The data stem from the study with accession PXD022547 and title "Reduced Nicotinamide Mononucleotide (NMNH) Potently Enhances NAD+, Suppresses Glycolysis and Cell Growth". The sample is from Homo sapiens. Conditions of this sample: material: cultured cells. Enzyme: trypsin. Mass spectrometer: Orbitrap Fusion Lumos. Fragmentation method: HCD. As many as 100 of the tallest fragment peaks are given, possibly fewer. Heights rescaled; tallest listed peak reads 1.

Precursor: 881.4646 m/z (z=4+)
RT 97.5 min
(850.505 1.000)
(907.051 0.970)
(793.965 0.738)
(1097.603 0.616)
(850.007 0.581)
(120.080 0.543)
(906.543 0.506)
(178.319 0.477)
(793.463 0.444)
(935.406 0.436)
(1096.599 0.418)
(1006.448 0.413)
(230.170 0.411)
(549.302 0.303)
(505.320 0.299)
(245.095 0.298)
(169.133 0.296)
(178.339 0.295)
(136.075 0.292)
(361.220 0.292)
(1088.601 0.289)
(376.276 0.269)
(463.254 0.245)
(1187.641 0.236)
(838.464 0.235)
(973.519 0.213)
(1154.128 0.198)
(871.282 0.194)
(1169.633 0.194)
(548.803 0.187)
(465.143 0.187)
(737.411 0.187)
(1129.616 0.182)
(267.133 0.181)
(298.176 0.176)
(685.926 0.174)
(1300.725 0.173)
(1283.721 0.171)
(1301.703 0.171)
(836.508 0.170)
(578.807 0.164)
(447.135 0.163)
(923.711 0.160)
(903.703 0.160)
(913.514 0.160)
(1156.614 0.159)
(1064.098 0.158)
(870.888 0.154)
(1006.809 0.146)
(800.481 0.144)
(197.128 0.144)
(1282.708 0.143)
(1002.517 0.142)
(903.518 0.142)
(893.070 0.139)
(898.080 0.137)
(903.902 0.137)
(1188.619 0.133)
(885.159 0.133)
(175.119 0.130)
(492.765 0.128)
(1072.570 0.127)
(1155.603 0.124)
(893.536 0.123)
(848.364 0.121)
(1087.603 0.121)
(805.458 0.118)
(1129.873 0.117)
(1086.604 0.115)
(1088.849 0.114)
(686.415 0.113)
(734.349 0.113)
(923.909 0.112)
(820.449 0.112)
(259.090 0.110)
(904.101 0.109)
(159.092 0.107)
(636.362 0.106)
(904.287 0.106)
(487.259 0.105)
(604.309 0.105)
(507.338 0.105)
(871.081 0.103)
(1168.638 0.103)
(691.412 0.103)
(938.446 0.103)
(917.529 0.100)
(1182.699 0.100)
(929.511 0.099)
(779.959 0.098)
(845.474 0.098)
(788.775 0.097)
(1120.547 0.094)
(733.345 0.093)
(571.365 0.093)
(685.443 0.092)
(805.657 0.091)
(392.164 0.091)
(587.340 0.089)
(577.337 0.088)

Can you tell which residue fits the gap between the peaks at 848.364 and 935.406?
The difference is 87.042, which corresponds to serine (S), residue mass 87.032.

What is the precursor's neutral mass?
3521.829 Da [(m/z − 1.00728) × 4].

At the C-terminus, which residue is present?
It is arginine (R).

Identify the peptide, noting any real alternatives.
[+229.1629]-VLELDNVK[+229.1629]SEIIPM[+15.9949]FSNLASDEQDSVR
Conf.: 99%

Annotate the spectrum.
* 850.505 = b11^2 isotope
* 907.051 = b12^2 isotope
* 793.965 = b10^2 isotope
* 850.007 = b11^2
* 120.080 = imm(F)
* 906.543 = b12^2
* 793.463 = b10^2
* 935.406 = y8
* 1006.448 = y9
* 230.170 = whole tag
* 361.220 = y3
* 913.514 = b6
* 175.119 = y1
* 848.364 = y7
* 734.349 = y13^2
* 604.309 = y5
* 733.345 = y6
* 571.365 = b3

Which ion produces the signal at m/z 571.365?
The peak at m/z 571.365 is b3: the first 3 residues (VLE), charge 1+.